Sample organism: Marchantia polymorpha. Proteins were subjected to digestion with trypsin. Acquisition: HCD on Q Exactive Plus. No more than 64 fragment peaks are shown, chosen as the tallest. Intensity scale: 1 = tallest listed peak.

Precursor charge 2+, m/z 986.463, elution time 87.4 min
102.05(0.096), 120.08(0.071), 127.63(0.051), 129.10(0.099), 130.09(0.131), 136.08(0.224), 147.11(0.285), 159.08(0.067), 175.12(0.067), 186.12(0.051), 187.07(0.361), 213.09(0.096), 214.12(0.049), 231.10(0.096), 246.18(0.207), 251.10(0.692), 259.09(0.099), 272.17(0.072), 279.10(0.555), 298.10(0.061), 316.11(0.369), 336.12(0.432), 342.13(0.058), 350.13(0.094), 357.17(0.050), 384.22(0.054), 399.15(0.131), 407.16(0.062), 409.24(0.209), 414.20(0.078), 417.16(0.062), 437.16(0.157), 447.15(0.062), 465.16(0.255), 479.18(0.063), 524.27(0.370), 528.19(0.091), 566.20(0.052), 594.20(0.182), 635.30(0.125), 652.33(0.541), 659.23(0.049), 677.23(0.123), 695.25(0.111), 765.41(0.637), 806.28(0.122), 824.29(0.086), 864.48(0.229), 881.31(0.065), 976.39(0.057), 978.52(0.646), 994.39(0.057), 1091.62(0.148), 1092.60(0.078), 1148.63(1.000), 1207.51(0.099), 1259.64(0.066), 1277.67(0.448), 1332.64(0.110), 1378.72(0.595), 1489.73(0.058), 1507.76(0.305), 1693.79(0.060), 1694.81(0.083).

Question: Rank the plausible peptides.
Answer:
1. DYGEETEGLNVIQDYVK (secure)

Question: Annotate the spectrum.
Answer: 1148.63 [y10]; 251.10 [a2]; 978.52 [y8]; 765.41 [y6]; 1378.72 [y12]; 279.10 [b2]; 652.33 [y5]; 1277.67 [y11]; 336.12 [b3]; 524.27 [y4]; 316.11 [internal GEE]; 187.07 [internal GE]; 1507.76 [y13]; 147.11 [y1]; 465.16 [b4]; 864.48 [y7]; 136.08 [imm(Y)]; 409.24 [y3]; 246.18 [y2]; 594.20 [b5]; 437.16 [a4]; 1091.62 [y9]; 130.09 [y1-17]; 635.30 [y5-17]; 677.23 [b6-18]; 806.28 [b7-18]; 695.25 [b6]; 129.10 [y1-18]; 1207.51 [b11]; 259.09 [internal EE]; 231.10 [internal ET]; 102.05 [imm(E)]; 213.09 [internal ET-18]; 350.13 [internal YGE]; 824.29 [b7]; 414.20 [internal EGLN]; 159.08 [internal GE-28]; 881.31 [b8]; 479.18 [internal YGEE]; 417.16 [internal GEET]; 407.16 [internal QDY]; 447.15 [b4-18]; 298.10 [internal GEE-18]; 976.39 [b9-18]; 994.39 [b9]; 384.22 [internal GLNV]; 186.12 [internal NV-28]; 357.17 [internal IQD]; 214.12 [internal NV]

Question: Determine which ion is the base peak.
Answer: That's y10 at m/z 1148.63, in other words the last 10 residues (GLNVIQDYVK), charge 1+.